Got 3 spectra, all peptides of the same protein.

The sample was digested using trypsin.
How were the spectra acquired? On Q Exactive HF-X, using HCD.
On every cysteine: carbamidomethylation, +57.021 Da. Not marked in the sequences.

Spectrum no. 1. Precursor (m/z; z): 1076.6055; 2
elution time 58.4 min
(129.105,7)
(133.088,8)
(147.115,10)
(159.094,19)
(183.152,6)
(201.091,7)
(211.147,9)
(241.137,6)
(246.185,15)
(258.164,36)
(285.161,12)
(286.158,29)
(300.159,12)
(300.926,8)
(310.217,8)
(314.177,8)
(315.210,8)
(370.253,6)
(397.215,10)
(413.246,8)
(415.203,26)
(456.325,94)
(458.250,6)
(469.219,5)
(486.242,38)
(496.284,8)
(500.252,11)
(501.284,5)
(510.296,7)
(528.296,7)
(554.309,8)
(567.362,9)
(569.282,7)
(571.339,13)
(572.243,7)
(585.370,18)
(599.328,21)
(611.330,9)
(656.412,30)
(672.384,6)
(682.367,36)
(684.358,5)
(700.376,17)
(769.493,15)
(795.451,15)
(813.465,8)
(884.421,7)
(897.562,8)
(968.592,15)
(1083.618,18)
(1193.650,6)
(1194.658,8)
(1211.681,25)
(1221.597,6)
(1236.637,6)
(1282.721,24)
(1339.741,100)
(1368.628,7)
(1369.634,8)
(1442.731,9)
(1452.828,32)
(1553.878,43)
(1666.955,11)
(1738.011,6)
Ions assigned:
- y1-H2O, 129.105
- y1, 147.115
- Imm-W, 159.094
- internal PI-CO, 183.152
- internal EA, 201.091
- internal PI, 211.147
- y2, 246.185
- a2, 258.164
- b2, 286.158
- internal VEA, 300.159
- internal PIV, 310.217
- internal EAL, 314.177
- internal VEAL, 413.246
- b3, 415.203
- y4, 456.325
- a4, 458.250
- b4, 486.242
- y5-H2O, 567.362
- y5, 585.370
- b5, 599.328
- y6, 656.412
- a6, 672.384
- b6-H2O, 682.367
- b6, 700.376
- y7, 769.493
- b7-H2O, 795.451
- b7, 813.465
- y8, 897.562
- y9, 968.592
- y10, 1083.618
- y11-NH3, 1194.658
- y11, 1211.681
- y12, 1282.721
- y13, 1339.741
- y14, 1452.828
- y15, 1553.878
- y16, 1666.955
- y17, 1738.011
First choice: WVEALTLGAQDAQIAEPIVK
Conf.: 99%

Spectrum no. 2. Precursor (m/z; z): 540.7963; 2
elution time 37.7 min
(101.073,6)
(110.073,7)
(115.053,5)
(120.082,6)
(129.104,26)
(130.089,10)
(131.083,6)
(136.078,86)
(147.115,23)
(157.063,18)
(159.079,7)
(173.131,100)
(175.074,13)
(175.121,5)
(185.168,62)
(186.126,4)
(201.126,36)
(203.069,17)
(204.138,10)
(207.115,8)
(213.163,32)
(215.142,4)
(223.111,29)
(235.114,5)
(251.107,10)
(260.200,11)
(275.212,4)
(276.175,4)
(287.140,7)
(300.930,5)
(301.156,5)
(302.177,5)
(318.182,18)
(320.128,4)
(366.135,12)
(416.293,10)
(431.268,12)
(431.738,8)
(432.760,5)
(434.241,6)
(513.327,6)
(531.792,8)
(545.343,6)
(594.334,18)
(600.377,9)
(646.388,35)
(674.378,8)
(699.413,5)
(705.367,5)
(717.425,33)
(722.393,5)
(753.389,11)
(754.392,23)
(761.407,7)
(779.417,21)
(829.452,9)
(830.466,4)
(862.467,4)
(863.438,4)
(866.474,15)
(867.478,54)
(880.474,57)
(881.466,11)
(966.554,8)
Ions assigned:
- Imm-Q, 101.073
- y1-H2O, 129.104
- y1-NH3, 130.089
- Imm-Y, 136.078
- y1, 147.115
- a2, 173.131
- y2-H2O, 186.126
- b2, 201.126
- y2, 204.138
- internal TGQ, 287.140
- y3-NH3, 301.156
- b3, 302.177
- y3, 318.182
- y4, 431.268
- precursor-H2O++, 531.792
- y5, 594.334
- y6-NH3, 705.367
- y6, 722.393
- y7, 779.417
- y8-NH3, 863.438
- y8, 880.474
First choice: SLTGQYLNGK
Conf.: 99%
Another precursor seems to contribute: SDYATEGVLK/2 at m/z 541.78, with b2 203.069, y2 260.200, b3 366.135, y4 416.293, y6 646.388, y7 717.425

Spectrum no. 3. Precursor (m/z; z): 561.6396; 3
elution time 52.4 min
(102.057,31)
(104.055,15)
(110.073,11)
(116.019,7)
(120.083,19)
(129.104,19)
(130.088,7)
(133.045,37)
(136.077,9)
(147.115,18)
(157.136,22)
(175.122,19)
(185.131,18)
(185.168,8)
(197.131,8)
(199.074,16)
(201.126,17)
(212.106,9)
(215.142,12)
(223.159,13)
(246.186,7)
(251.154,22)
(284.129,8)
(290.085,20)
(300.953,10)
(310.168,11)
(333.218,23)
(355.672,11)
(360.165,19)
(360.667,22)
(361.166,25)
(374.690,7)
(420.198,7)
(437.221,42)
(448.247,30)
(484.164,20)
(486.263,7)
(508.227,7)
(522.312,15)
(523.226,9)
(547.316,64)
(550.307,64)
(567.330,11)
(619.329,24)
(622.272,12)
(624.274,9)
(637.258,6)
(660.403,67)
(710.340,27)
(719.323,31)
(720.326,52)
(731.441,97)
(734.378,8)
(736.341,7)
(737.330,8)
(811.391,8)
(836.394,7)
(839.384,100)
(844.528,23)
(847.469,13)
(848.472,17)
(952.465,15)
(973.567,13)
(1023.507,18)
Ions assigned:
- Imm-E, 102.057
- Imm-H, 110.073
- y1-H2O, 129.104
- y1-NH3, 130.088
- Imm-C(cam), 133.045
- y1, 147.115
- internal LA-CO, 157.136
- internal LA, 185.131
- a2, 223.159
- y2, 246.186
- b2, 251.154
- internal CE, 290.085
- y3, 333.218
- b6++, 355.672
- b7++, 420.198
- b4, 437.221
- y4, 448.247
- a5, 522.312
- y5, 547.316
- b5, 550.307
- y6, 660.403
- b6, 710.340
- y7, 731.441
- a7, 811.391
- b7, 839.384
- y8, 844.528
- b8, 952.465
- y9, 973.567
- b9, 1023.507
First choice: HIGEICELAIVDSVK
Conf.: 99%
Another precursor seems to contribute: FKEISELIPNMSDR/3 at m/z 560.29, with y1 175.122, y4 508.227, y5 622.272, y6 719.323, b6 734.378, b7 847.469

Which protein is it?
UvrABC system protein A (uvrA, A0A2X0SCH9, Brochothrix thermosphacta).

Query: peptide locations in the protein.
HIGEICELAIVDSVK (428-442), WVEALTLGAQDAQIAEPIVK (443-462), SLTGQYLNGK (587-596).

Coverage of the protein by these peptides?
A total of 45 of 956 residues (5%).